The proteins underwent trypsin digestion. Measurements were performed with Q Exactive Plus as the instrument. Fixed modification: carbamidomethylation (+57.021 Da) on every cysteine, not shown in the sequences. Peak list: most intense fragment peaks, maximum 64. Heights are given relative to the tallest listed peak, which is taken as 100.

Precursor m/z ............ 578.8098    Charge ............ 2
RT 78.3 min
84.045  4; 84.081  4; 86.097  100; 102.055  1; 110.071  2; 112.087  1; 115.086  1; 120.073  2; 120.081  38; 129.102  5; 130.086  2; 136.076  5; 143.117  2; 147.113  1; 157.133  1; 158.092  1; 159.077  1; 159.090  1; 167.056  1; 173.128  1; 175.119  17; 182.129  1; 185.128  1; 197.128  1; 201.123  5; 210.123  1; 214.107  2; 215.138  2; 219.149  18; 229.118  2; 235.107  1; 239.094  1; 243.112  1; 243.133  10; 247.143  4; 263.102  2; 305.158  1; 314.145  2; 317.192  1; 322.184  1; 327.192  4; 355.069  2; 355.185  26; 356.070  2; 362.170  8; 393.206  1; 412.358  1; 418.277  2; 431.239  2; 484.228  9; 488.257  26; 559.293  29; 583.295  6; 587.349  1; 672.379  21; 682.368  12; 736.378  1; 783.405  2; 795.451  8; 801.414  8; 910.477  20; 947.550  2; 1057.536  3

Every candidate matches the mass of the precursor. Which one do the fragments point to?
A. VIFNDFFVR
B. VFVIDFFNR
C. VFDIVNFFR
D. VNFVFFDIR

C; VFDIVNFFR.

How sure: 0.99
Fragment ions:
imm. L/I	86.097
imm. R-NH3	112.087
imm. F	120.081
y1-NH3+	158.092
y1+	175.119
internal DI-CO	201.123
a2+	219.149
internal DI	229.118
internal FD-CO	235.107
b2+	247.143
internal FD	263.102
y2-NH3+	305.158
y2+	322.184
b3+	362.170
y4+	583.295
y5+	682.368
y6+	795.451
y7+	910.477
y8+	1057.536